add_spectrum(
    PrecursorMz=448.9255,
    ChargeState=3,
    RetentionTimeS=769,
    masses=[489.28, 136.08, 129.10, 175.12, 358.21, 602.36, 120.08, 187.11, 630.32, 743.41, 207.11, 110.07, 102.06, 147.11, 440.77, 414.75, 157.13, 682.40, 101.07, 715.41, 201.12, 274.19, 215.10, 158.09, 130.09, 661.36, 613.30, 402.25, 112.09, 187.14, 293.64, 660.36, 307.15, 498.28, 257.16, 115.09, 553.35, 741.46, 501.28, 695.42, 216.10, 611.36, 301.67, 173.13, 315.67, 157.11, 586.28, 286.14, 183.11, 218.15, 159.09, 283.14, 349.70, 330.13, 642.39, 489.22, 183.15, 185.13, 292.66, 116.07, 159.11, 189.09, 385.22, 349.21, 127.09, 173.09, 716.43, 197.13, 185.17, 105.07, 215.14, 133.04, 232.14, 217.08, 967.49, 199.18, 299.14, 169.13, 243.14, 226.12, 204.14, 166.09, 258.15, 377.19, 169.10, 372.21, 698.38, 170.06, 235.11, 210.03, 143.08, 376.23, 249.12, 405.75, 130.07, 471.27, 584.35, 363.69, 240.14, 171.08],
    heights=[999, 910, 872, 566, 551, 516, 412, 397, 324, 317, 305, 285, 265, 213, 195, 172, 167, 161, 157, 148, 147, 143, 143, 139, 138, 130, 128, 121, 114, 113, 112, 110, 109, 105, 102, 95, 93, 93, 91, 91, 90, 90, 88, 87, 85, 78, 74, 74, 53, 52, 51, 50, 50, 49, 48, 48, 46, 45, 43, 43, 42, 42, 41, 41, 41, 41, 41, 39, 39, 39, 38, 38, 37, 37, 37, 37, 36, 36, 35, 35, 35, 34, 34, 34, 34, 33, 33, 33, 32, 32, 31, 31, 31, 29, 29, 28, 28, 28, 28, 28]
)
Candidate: KRSEELLSQVR, probability 0.99
Molecular formula: C56H101N19O19 | Calculated mass: 1343.7521 Da | Precursor mass error: +1.9 ppm | Backbone bonds with an ion: 7 of 10 | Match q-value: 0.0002 | From protein: Centrosomal protein of 55 kDa (Cep55, Q8BT07) | Measured neutral mass: 1343.755 Da | Residues the ladder does not order: K1-E4
Matched peaks:
mz,ion
175.12,y1 +R
274.19,y2 +V
402.25,y3 +Q
489.28,y4 +S
602.36,y5 +L
501.28,b4
630.32,b5 +E
315.67,b5^2
743.41,b6 +L
372.21,b6^2
157.11,y1-H2O
158.09,y1-NH3
257.16,y2-NH3
385.22,y3-NH3
471.27,y4-H2O
584.35,y5-H2O
613.30,b5-NH3
307.15,b5-NH3^2
363.69,b6-NH3^2
715.41,a6
101.07,Q immonium
102.06,E immonium
112.09,R-NH3 immonium

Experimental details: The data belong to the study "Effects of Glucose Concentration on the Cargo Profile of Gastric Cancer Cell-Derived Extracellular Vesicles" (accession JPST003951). Sample species: Mus musculus. Recorded for this sample: strain: GAN-KP gastric cancer cells; material: extracellular vesicles from conditioned medium. Proteins were cut into peptides with trypsin. The mass spectrometer was Q Exactive.